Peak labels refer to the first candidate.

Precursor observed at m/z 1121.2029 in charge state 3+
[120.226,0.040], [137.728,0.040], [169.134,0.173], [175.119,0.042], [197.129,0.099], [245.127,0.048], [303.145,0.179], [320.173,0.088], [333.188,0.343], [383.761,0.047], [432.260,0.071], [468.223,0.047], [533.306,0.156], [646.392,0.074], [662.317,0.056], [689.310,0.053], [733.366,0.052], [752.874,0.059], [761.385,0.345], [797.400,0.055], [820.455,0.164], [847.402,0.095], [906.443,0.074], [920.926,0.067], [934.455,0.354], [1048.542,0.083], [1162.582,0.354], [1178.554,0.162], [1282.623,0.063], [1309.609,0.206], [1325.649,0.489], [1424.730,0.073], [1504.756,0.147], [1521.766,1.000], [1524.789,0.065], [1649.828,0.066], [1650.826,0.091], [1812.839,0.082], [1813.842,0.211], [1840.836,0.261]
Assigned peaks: y1 (175.119); y3 (333.188); y4 (432.260); y5 (533.306); y6 (646.392); y8 (820.455); y10 (1048.542); y11 (1162.582); y12 (1325.649); y13 (1424.730); y14 (1521.766); y14(2+) (761.385); y16 (1649.828); b2 (320.173); b6 (662.317); b7 (733.366); b8 (847.402); b9 (934.455); b11 (1178.554); b12 (1309.609); b18 (1840.836); b18(2+) (920.926); y14-17 (1504.756); y14-17(2+) (752.874); b2-17 (303.145); a9 (906.443); a18 (1812.839); int PV-28 (169.134); int PV (197.129); y16 13C (1650.826)
Likeliest peptide: YRPSSAANSPFMTTNSGAPVYNNNSSLTVGTR
How sure: 99%
PTMs: none
Precursor error: +2.2 ppm
Matched intensity: 89%
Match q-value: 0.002
From protein: Catalase (A0A3Q7GBW7)
Location: 365-396
Measured neutral mass: 3360.587 Da
Peptide ends: one end was not made by the enzyme
Residues the ladder does not order: Y1-R2, P3-A6, P10-F11, T13-S16, G17-A18, G30-T31

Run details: The biological material was derived from Solanum lycopersicum. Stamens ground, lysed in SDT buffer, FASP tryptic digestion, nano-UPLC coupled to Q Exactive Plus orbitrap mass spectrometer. The sample: strain: Micro-Tom; material: stamens from 10 mm floral buds. The sample was digested using trypsin.